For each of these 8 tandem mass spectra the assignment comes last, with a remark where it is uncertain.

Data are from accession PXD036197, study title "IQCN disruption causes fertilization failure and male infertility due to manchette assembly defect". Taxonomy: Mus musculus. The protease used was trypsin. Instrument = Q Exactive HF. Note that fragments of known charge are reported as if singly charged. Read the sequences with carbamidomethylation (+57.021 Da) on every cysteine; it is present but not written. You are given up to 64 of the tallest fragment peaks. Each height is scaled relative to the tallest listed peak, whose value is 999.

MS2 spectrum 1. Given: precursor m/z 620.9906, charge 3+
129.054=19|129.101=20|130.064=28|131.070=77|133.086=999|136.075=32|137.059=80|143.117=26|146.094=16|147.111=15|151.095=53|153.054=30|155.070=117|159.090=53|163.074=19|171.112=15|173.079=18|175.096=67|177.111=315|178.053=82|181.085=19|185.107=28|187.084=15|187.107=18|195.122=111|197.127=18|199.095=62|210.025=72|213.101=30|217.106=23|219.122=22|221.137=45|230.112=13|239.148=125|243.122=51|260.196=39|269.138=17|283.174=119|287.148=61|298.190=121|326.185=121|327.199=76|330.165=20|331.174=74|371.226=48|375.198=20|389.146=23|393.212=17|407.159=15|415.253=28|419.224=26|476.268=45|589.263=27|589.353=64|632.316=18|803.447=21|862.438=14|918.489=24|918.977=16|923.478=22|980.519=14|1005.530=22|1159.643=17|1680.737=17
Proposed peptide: VTWSDIAGLDDVITDLK, probability 90%
Fragment assignments:
129.054=19 "?"|129.101=20 "y1-H2O"|130.064=28 "?"|131.070=77 "?"|133.086=999 "?"|136.075=32 "?"|137.059=80 "?"|143.117=26 "?"|146.094=16 "?"|147.111=15 "y1"|151.095=53 "?"|153.054=30 "?"|155.070=117 "?"|159.090=53 "imm W"|163.074=19 "?"|171.112=15 "?"|173.079=18 "?"|175.096=67 "?"|177.111=315 "?"|178.053=82 "?"|181.085=19 "?"|185.107=28 "?"|187.084=15 "?"|187.107=18 "?"|195.122=111 "?"|197.127=18 "?"|199.095=62 "?"|210.025=72 "?"|213.101=30 "?"|217.106=23 "?"|219.122=22 "?"|221.137=45 "?"|230.112=13 "?"|239.148=125 "?"|243.122=51 "?"|260.196=39 "y2"|269.138=17 "?"|283.174=119 "?"|287.148=61 "?"|298.190=121 "?"|326.185=121 "?"|327.199=76 "?"|330.165=20 "?"|331.174=74 "?"|371.226=48 "?"|375.198=20 "?"|389.146=23 "?"|393.212=17 "?"|407.159=15 "?"|415.253=28 "?"|419.224=26 "?"|476.268=45 "y4"|589.263=27 "b5"|589.353=64 "y5"|632.316=18 "?"|803.447=21 "y7"|862.438=14 "?"|918.489=24 "y8"|918.977=16 "?"|923.478=22 "?"|980.519=14 "?"|1005.530=22 "?"|1159.643=17 "y11"|1680.737=17 "?"

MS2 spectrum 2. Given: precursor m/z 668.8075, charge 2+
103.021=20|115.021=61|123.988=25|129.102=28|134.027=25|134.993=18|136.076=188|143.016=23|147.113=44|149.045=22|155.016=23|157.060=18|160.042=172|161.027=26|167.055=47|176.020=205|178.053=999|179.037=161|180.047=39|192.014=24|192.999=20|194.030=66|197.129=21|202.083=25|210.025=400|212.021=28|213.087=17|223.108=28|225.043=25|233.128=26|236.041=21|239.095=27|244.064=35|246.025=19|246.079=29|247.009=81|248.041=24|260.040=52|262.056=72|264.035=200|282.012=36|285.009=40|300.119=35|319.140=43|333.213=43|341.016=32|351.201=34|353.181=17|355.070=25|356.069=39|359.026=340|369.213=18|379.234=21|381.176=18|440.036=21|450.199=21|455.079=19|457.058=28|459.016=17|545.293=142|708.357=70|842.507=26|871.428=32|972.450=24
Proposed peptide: GGSYTYYPDSVK, probability 90%
Fragment assignments:
103.021=20 "?"|115.021=61 "?"|123.988=25 "?"|129.102=28 "y1-H2O"|134.027=25 "?"|134.993=18 "?"|136.076=188 "imm Y"|143.016=23 "?"|147.113=44 "y1"|149.045=22 "?"|155.016=23 "?"|157.060=18 "?"|160.042=172 "?"|161.027=26 "?"|167.055=47 "?"|176.020=205 "?"|178.053=999 "?"|179.037=161 "?"|180.047=39 "?"|192.014=24 "?"|192.999=20 "?"|194.030=66 "?"|197.129=21 "?"|202.083=25 "b3"|210.025=400 "?"|212.021=28 "?"|213.087=17 "?"|223.108=28 "?"|225.043=25 "?"|233.128=26 "?"|236.041=21 "?"|239.095=27 "?"|244.064=35 "?"|246.025=19 "?"|246.079=29 "?"|247.009=81 "?"|248.041=24 "?"|260.040=52 "?"|262.056=72 "?"|264.035=200 "?"|282.012=36 "?"|285.009=40 "?"|300.119=35 "?"|319.140=43 "?"|333.213=43 "y3"|341.016=32 "?"|351.201=34 "?"|353.181=17 "?"|355.070=25 "?"|356.069=39 "?"|359.026=340 "?"|369.213=18 "?"|379.234=21 "?"|381.176=18 "?"|440.036=21 "?"|450.199=21 "?"|455.079=19 "?"|457.058=28 "?"|459.016=17 "?"|545.293=142 "y5"|708.357=70 "y6"|842.507=26 "?"|871.428=32 "y7"|972.450=24 "?"

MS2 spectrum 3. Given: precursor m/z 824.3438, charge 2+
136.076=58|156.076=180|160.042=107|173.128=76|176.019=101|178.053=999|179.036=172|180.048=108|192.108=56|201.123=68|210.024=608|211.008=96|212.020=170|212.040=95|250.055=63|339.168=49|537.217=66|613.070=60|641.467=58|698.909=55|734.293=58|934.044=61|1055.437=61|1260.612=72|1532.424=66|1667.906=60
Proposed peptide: VTMTCSASSSVSYMH, probability 85%
Fragment assignments:
136.076=58 "imm Y"|156.076=180 "y1"|160.042=107 "?"|173.128=76 "a2"|176.019=101 "?"|178.053=999 "?"|179.036=172 "?"|180.048=108 "?"|192.108=56 "?"|201.123=68 "b2"|210.024=608 "?"|211.008=96 "?"|212.020=170 "?"|212.040=95 "?"|250.055=63 "?"|339.168=49 "?"|537.217=66 "y4"|613.070=60 "?"|641.467=58 "?"|698.909=55 "?"|734.293=58 "?"|934.044=61 "?"|1055.437=61 "y10"|1260.612=72 "?"|1532.424=66 "?"|1667.906=60 "?"

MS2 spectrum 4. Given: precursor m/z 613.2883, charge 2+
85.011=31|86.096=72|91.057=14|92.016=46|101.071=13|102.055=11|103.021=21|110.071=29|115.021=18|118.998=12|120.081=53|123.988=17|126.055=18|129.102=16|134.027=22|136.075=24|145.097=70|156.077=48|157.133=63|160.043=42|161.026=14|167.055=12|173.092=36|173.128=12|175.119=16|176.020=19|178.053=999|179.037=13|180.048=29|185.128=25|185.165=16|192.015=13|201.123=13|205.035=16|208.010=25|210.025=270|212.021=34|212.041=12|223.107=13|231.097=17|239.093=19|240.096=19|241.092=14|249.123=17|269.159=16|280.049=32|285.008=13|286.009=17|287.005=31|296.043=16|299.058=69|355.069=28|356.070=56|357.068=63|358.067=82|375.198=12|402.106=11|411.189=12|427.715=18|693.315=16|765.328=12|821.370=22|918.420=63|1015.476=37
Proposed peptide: none found

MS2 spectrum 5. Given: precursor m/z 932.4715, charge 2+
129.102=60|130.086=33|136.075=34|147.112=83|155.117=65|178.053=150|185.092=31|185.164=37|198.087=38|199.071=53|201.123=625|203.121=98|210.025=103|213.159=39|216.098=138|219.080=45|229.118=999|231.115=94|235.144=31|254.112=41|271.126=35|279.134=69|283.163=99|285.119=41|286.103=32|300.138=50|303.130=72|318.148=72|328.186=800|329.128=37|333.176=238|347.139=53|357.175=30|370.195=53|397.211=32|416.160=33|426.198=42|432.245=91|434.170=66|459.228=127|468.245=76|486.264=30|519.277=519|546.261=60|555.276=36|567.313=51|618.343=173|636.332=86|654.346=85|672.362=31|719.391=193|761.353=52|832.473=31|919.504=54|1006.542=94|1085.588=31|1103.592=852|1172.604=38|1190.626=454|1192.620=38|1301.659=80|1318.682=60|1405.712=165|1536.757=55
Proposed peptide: DIVMSQSPSSLTVSVGEK, probability 75%
Fragment assignments:
129.102=60 "y1-H2O"|130.086=33 "y1-NH3"|136.075=34 "?"|147.112=83 "y1"|155.117=65 "?"|178.053=150 "?"|185.092=31 "internal SP"|185.164=37 "internal IV-CO"|198.087=38 "internal SQ-H2O"|199.071=53 "?"|201.123=625 "a2"|203.121=98 "internal VM-CO"|210.025=103 "?"|213.159=39 "internal IV"|216.098=138 "internal SQ"|219.080=45 "internal MS"|229.118=999 "b2"|231.115=94 "internal VM"|235.144=31 "?"|254.112=41 "?"|271.126=35 "?"|279.134=69 "?"|283.163=99 "?"|285.119=41 "internal SQS-H2O"|286.103=32 "?"|300.138=50 "internal VMS-H2O"|303.130=72 "internal SQS"|318.148=72 "internal VMS"|328.186=800 "b3"|329.128=37 "internal MSQ-H2O"|333.176=238 "y3"|347.139=53 "internal MSQ"|357.175=30 "?"|370.195=53 "?"|397.211=32 "?"|416.160=33 "?"|426.198=42 "?"|432.245=91 "y4"|434.170=66 "internal MSQS"|459.228=127 "b4"|468.245=76 "?"|486.264=30 "?"|519.277=519 "y5"|546.261=60 "b5"|555.276=36 "?"|567.313=51 "?"|618.343=173 "y6"|636.332=86 "?"|654.346=85 "?"|672.362=31 "?"|719.391=193 "y7"|761.353=52 "b7"|832.473=31 "y8"|919.504=54 "y9"|1006.542=94 "y10"|1085.588=31 "y11-H2O"|1103.592=852 "y11"|1172.604=38 "y12-H2O"|1190.626=454 "y12"|1192.620=38 "?"|1301.659=80 "y13-NH3"|1318.682=60 "y13"|1405.712=165 "y14"|1536.757=55 "y15"

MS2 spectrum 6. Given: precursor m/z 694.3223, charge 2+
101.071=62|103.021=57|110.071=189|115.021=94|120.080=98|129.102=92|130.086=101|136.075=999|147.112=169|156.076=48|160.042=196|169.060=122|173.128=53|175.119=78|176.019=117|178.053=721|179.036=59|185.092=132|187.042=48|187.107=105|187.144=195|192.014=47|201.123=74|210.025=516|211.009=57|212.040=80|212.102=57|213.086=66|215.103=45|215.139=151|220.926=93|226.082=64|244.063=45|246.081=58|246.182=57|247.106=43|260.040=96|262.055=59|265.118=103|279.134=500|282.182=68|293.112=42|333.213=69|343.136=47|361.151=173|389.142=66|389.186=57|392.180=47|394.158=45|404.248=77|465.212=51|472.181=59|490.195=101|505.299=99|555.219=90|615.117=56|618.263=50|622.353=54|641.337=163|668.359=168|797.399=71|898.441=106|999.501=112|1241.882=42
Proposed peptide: AN(-17.03)GYTTEYTASVK, probability 75%
Fragment assignments:
101.071=62 "?"|103.021=57 "?"|110.071=189 "?"|115.021=94 "?"|120.080=98 "?"|129.102=92 "y1-H2O"|130.086=101 "y1-NH3"|136.075=999 "imm Y"|147.112=169 "y1"|156.076=48 "?"|160.042=196 "?"|169.060=122 "b2"|173.128=53 "?"|175.119=78 "?"|176.019=117 "?"|178.053=721 "?"|179.036=59 "?"|185.092=132 "?"|187.042=48 "?"|187.107=105 "?"|187.144=195 "?"|192.014=47 "?"|201.123=74 "?"|210.025=516 "?"|211.009=57 "?"|212.040=80 "?"|212.102=57 "?"|213.086=66 "?"|215.103=45 "?"|215.139=151 "?"|220.926=93 "?"|226.082=64 "b3"|244.063=45 "?"|246.081=58 "?"|246.182=57 "y2"|247.106=43 "?"|260.040=96 "?"|262.055=59 "?"|265.118=103 "?"|279.134=500 "?"|282.182=68 "?"|293.112=42 "?"|333.213=69 "y3"|343.136=47 "?"|361.151=173 "a4"|389.142=66 "b4"|389.186=57 "?"|392.180=47 "?"|394.158=45 "internal TEY"|404.248=77 "y4"|465.212=51 "?"|472.181=59 "b5-H2O"|490.195=101 "b5"|505.299=99 "y5"|555.219=90 "?"|615.117=56 "?"|618.263=50 "?"|622.353=54 "?"|641.337=163 "?"|668.359=168 "y6"|797.399=71 "y7"|898.441=106 "y8"|999.501=112 "y9"|1241.882=42 "?"

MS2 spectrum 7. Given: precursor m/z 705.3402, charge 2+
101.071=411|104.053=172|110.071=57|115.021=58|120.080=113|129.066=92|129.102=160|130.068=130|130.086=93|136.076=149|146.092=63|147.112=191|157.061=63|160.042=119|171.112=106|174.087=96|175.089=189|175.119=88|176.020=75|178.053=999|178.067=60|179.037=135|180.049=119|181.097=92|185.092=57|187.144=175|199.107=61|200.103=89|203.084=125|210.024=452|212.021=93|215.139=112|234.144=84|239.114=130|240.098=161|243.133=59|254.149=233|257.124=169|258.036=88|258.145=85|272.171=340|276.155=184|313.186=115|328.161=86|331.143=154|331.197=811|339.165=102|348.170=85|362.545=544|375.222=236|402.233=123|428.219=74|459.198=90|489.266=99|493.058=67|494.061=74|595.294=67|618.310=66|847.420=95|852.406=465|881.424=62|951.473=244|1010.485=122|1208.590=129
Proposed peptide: MAQQVFSESAPSK, probability 99%
Fragment assignments:
101.071=411 "imm Q"|104.053=172 "imm M"|110.071=57 "?"|115.021=58 "?"|120.080=113 "imm F"|129.066=92 "?"|129.102=160 "y1-H2O"|130.068=130 "?"|130.086=93 "y1-NH3"|136.076=149 "?"|146.092=63 "?"|147.112=191 "y1"|157.061=63 "?"|160.042=119 "?"|171.112=106 "?"|174.087=96 "?"|175.089=189 "a2"|175.119=88 "?"|176.020=75 "?"|178.053=999 "?"|178.067=60 "?"|179.037=135 "?"|180.049=119 "?"|181.097=92 "?"|185.092=57 "?"|187.144=175 "?"|199.107=61 "?"|200.103=89 "?"|203.084=125 "b2"|210.024=452 "?"|212.021=93 "?"|215.139=112 "?"|234.144=84 "y2"|239.114=130 "?"|240.098=161 "?"|243.133=59 "?"|254.149=233 "?"|257.124=169 "?"|258.036=88 "?"|258.145=85 "?"|272.171=340 "?"|276.155=184 "?"|313.186=115 "y3-H2O"|328.161=86 "internal AQQ"|331.143=154 "b3"|331.197=811 "y3"|339.165=102 "?"|348.170=85 "?"|362.545=544 "?"|375.222=236 "?"|402.233=123 "y4"|428.219=74 "?"|459.198=90 "b4"|489.266=99 "y5"|493.058=67 "?"|494.061=74 "?"|595.294=67 "y11-H2O++"|618.310=66 "y6"|847.420=95 "?"|852.406=465 "y8"|881.424=62 "?"|951.473=244 "y9"|1010.485=122 "?"|1208.590=129 "?"

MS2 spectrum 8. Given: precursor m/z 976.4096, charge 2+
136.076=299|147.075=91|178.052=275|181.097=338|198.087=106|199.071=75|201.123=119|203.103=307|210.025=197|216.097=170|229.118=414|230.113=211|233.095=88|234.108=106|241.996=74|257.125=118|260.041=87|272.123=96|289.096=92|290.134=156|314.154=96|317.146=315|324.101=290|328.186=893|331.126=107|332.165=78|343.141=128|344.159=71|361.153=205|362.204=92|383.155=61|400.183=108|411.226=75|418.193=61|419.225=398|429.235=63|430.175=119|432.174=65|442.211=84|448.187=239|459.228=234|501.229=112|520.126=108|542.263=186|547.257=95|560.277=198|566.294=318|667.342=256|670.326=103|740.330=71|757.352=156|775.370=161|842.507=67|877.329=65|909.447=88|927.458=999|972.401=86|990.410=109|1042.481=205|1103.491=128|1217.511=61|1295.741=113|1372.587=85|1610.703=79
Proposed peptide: YCQQSNEDPYTFGGGTK, probability 99%
Fragment assignments:
136.076=299 "imm Y"|147.075=91 "?"|178.052=275 "?"|181.097=338 "?"|198.087=106 "internal GGT-H2O"|199.071=75 "?"|201.123=119 "?"|203.103=307 "?"|210.025=197 "?"|216.097=170 "internal GGT"|229.118=414 "?"|230.113=211 "?"|233.095=88 "?"|234.108=106 "?"|241.996=74 "?"|257.125=118 "?"|260.041=87 "?"|272.123=96 "?"|289.096=92 "?"|290.134=156 "?"|314.154=96 "?"|317.146=315 "?"|324.101=290 "b2"|328.186=893 "?"|331.126=107 "internal SNE"|332.165=78 "?"|343.141=128 "?"|344.159=71 "internal QQS"|361.153=205 "?"|362.204=92 "y4"|383.155=61 "?"|400.183=108 "?"|411.226=75 "?"|418.193=61 "?"|419.225=398 "y5"|429.235=63 "?"|430.175=119 "?"|432.174=65 "?"|442.211=84 "?"|448.187=239 "?"|459.228=234 "?"|501.229=112 "?"|520.126=108 "?"|542.263=186 "?"|547.257=95 "?"|560.277=198 "?"|566.294=318 "y6"|667.342=256 "y7"|670.326=103 "?"|740.330=71 "?"|757.352=156 "?"|775.370=161 "?"|842.507=67 "?"|877.329=65 "?"|909.447=88 "y9-H2O"|927.458=999 "y9"|972.401=86 "?"|990.410=109 "?"|1042.481=205 "y10"|1103.491=128 "?"|1217.511=61 "?"|1295.741=113 "?"|1372.587=85 "?"|1610.703=79 "y15-H2O"